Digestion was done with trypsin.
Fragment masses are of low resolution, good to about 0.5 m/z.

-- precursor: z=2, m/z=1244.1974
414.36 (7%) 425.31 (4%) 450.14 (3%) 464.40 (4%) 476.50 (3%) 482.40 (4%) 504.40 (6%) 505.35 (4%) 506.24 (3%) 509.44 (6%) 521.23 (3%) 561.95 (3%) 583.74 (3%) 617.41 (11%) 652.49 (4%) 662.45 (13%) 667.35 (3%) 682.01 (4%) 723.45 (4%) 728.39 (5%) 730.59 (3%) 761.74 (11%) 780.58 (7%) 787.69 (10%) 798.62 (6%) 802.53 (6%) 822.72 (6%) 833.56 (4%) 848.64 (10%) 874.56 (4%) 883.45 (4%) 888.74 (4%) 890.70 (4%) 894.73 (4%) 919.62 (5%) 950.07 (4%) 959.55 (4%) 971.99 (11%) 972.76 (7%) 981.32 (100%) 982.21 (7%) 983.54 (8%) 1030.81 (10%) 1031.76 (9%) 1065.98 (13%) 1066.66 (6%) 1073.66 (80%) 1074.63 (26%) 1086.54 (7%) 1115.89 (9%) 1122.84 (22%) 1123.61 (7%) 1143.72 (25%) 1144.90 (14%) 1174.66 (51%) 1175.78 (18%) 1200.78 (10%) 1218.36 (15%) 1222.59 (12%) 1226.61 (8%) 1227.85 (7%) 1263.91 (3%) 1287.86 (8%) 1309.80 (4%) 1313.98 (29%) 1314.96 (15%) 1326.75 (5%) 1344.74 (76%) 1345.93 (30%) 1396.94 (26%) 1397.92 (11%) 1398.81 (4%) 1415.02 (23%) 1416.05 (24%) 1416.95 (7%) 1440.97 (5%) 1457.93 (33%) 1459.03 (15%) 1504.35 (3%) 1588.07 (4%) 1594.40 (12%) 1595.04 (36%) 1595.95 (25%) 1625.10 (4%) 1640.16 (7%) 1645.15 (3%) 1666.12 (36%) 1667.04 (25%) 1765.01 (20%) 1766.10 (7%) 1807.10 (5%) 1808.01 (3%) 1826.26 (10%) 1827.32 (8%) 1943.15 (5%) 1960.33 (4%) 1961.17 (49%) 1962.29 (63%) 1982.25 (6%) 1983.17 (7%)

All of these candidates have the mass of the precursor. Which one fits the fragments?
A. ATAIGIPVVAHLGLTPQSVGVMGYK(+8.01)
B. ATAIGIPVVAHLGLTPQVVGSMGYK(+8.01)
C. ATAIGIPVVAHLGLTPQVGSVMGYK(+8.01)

It's A: ATAIGIPVVAHLGLTPQSVGVMGYK(+8.01).

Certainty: very strong
Ion assignments: b5 414.36, b6-H2O 509.44, y6 662.45, b8 723.45, y7 761.74, b9 822.72, y16^2 833.56, y8 848.64, y9-NH3 959.55, y19^2 981.32, b11 1030.81, y10 1073.66, y10 isotope 1074.63, a12 1115.89, y22^2 1122.84, b12 1143.72, b12 isotope 1144.90, y11 1174.66, y11 isotope 1175.78, b13 1200.78, y12 1287.86, b14 1313.98, b14 isotope 1314.96, y13-H2O 1326.75, y13 1344.74, y13 isotope 1345.93, b15-H2O 1396.94, b15-H2O isotope 1397.92, b15 1415.02, b15 isotope 1416.05, y14-NH3 1440.97, y14 1457.93, y14 isotope 1459.03, y15 1595.04, y15 isotope 1595.95, b17 1640.16, y16 1666.12, y16 isotope 1667.04, y17 1765.01, y17 isotope 1766.10, b19 1826.26, b19 isotope 1827.32, y19-H2O 1943.15, y19 1961.17, y19 isotope 1962.29, b21 1982.25, b21 isotope 1983.17